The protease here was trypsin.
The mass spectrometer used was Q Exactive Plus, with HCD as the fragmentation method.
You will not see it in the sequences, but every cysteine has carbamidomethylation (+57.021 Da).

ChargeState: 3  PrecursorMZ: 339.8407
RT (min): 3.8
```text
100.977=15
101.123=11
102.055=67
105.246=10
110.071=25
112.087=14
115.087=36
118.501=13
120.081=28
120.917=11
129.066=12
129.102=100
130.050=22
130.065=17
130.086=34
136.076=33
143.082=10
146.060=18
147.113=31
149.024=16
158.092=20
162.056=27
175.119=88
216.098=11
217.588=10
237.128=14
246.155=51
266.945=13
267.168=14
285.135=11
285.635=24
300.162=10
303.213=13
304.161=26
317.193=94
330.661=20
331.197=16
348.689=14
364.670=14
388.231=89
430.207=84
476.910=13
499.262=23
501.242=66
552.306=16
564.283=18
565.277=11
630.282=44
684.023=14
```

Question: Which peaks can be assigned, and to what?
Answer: 102.06 (imm. E); 112.09 (imm. R-NH3); 115.09 (int. AA-CO); 143.08 (int. AA); 158.09 (b3^2); 175.12 (y1); 246.16 (y2); 317.19 (y3); 388.23 (y4); 430.21 (b4); 499.26 (y5-H2O); 501.24 (b5); 630.28 (b6)

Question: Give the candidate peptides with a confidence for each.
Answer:
1. TRGDAEAAAR (99%)